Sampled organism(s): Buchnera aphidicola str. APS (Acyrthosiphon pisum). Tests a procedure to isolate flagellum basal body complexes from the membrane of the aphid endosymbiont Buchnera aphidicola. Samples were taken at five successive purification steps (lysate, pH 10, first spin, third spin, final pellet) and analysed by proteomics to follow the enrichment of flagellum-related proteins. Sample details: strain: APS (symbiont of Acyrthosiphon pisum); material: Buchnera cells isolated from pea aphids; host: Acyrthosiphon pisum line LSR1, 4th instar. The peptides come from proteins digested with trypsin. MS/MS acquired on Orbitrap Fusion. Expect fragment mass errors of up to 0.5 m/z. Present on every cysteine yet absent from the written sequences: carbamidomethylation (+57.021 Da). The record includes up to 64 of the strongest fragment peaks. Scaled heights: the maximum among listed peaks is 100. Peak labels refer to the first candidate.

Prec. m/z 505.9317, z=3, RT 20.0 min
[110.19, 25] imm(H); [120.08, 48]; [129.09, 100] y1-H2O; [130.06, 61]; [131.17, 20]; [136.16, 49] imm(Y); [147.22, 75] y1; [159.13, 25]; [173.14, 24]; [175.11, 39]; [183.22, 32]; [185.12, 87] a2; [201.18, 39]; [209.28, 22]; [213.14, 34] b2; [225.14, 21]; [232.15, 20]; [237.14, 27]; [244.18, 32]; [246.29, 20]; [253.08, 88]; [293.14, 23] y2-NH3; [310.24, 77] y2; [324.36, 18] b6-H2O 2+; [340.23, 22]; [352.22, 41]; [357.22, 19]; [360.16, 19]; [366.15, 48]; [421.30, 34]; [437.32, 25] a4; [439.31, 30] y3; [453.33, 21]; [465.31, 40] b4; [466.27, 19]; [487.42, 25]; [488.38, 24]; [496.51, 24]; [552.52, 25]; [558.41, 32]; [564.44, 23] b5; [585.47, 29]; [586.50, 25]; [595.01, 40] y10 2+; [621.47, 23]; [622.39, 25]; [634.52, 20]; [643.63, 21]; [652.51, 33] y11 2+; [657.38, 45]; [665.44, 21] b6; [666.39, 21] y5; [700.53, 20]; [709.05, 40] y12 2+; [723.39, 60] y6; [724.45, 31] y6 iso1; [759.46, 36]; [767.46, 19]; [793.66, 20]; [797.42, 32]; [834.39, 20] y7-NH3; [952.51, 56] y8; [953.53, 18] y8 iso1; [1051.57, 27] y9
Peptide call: VIDHVTQGNLEYK
Match confidence: 0.99
Modified residues: none; Elemental formula: C67H106N18O22; Share of listed intensity explained: 45%; Backbone bonds with an ion: 11 of 12; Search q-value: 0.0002; From protein: ATP synthase gamma chain (atpG, P57123); Neutral mass: 1514.773 Da